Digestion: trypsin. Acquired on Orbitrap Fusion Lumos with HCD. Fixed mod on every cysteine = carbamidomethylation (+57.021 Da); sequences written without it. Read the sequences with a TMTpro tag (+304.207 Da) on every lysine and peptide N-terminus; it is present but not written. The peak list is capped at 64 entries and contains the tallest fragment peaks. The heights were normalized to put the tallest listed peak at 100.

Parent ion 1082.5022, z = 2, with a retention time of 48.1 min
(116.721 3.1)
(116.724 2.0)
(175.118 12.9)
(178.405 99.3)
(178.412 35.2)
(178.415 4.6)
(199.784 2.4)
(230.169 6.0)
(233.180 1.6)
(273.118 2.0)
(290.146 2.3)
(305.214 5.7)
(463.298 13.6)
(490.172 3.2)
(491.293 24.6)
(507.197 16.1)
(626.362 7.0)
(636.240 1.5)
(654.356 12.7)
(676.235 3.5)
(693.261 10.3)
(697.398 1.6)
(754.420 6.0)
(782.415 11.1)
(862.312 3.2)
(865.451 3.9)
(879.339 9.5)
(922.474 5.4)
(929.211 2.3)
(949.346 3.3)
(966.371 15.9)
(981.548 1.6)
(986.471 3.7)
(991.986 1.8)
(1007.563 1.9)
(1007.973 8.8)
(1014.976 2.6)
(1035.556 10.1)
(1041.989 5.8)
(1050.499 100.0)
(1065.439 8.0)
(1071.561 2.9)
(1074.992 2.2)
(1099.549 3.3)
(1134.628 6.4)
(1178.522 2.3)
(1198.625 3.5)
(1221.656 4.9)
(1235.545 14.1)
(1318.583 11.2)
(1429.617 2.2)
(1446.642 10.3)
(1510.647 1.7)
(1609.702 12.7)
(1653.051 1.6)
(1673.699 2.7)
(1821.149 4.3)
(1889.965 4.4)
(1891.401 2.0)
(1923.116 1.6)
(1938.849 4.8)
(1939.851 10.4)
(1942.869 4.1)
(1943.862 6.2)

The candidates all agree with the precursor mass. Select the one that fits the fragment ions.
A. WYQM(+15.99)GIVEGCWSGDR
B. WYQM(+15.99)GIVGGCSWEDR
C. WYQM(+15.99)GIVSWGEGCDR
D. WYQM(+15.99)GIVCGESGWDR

C
b and y ions with a match: 14 for A, 14 for B, 18 for C and 14 for D.

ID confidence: confident
Explained peaks:
y1: 175.118
y2-NH3: 273.118
y2: 290.146
tag ion: 305.214
a1: 463.298
y4-NH3: 490.172
b1: 491.293
y4: 507.197
a2: 626.362
y5: 636.240
b2: 654.356
y6-NH3: 676.235
y6: 693.261
a3: 754.420
b3: 782.415
y7-NH3: 862.312
b4-CH4SO: 865.451
y7: 879.339
b5-CH4SO: 922.474
y8-NH3: 949.346
y8: 966.371
b5: 986.471
b6-CH4SO: 1035.556
precursor-CH4SO²⁺: 1050.499
y9: 1065.439
a6: 1071.561
b6: 1099.549
b7-CH4SO: 1134.628
y10: 1178.522
b7: 1198.625
b8-CH4SO: 1221.656
y11: 1235.545
y12-CH4SO: 1318.583
y13-CH4SO: 1446.642
y13: 1510.647
y14-CH4SO: 1609.702
y14: 1673.699